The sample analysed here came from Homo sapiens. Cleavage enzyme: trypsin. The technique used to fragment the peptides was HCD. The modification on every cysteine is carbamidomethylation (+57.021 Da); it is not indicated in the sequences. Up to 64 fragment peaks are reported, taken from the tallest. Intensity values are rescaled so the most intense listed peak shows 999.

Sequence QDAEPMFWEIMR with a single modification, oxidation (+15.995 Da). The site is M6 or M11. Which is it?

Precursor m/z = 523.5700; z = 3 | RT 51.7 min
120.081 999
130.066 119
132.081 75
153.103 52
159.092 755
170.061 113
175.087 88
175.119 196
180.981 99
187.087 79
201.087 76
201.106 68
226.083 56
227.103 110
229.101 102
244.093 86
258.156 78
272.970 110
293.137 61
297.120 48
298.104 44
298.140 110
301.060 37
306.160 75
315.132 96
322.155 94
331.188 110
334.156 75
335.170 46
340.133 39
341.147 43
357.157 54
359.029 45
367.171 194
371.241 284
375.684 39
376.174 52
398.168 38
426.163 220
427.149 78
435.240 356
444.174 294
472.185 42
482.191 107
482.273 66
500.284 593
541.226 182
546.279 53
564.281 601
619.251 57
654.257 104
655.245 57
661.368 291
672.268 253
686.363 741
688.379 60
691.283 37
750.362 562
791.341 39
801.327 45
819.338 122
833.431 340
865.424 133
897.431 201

Checked against y(3) at 435.240, y(4) at 564.281 and y(5) at 750.362: M11 fits, no fit for M6. So it is M11: QDAEPMFWEIM[Oxidation]R.

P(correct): 99%
Matched peaks:
y(1): 175.119
y(2): 322.155
y(3): 435.240
y(4): 564.281
y(5): 750.362
y(5)(2+): 375.684
y(6): 897.431
b(2): 244.093
b(3): 315.132
b(4): 444.174
b(5): 541.226
b(6): 672.268
b(7): 819.338
y(2)-CH4SO: 258.156
y(3)-CH4SO: 371.241
y(4)-CH4SO: 500.284
y(5)-CH4SO: 686.363
y(5)-NH3(2+): 367.171
y(6)-CH4SO: 833.431
b(2)-H2O: 226.083
b(3)-H2O: 297.120
b(3)-NH3: 298.104
b(4)-H2O: 426.163
b(4)-NH3: 427.149
b(6)-H2O: 654.257
b(6)-NH3: 655.245
b(7)-H2O: 801.327
a(7): 791.341
int AE: 201.087
int PM-CO: 201.106
int EP: 227.103
int PM: 229.101
int AEP: 298.140
int FW-CO: 306.160
int FW: 334.156
F immonium: 120.081
W immonium: 159.092